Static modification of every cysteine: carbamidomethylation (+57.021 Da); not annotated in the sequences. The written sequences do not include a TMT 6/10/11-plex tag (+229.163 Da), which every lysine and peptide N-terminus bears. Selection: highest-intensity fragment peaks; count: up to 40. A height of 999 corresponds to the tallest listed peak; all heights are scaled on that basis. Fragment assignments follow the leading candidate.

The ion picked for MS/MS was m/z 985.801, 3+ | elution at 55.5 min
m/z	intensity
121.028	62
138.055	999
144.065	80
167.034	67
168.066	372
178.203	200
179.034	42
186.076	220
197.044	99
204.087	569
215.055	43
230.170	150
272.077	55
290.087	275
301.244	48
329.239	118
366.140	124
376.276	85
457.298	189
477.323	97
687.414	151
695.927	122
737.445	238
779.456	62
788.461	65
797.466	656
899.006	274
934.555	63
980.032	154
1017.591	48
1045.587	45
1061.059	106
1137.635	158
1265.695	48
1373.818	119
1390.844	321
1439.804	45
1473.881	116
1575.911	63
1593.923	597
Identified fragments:
138.055 → ox HexNAc fragment
144.065 → ox HexNAc fragment
168.066 → ox HexNAc-2H2O
186.076 → ox HexNAc-H2O
204.087 → ox HexNAc
230.170 → tag ion
290.087 → ox NeuGc-H2O
301.244 → a1
329.239 → b1
366.140 → ox HexHexNAc
376.276 → y1
457.298 → b2
477.323 → y2
695.927 → Y0++
899.006 → Y2++
934.555 → y6
980.032 → Y3++
1045.587 → y7-NH3
1061.059 → Y4++
1390.844 → Y0
1593.923 → Y1
Potential peptides:
* VQPFN(HexNAc3Hex4NeuGc1)VTK (prob. 0.90)
Mods: an N-glycan of composition HexNAc3Hex4NeuGc1 on N5; Elemental formula: C118[13C]8H205N17[15N]2O60; Monoisotopic mass: 2954.3783 Da; Share of listed intensity explained: 68%; Protein: Lysosome-associated membrane glycoprotein 2 (Lamp2, P17047); Residues: 357-364; Organism: Mus musculus; Observed mass: 2954.381 Da

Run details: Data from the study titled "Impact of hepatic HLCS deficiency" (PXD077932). The sample is from Mus musculus. Recorded for this sample: run type: fraction series; material: liver; genotype: Hlcs floxed; time: 24 h fasted; tmt mix: eGFP-injected control and iCre-injected Hlcs liver knockout; fraction: 8. enzyme=trypsin. Which instrument and fragmentation? Orbitrap Fusion Lumos and HCD.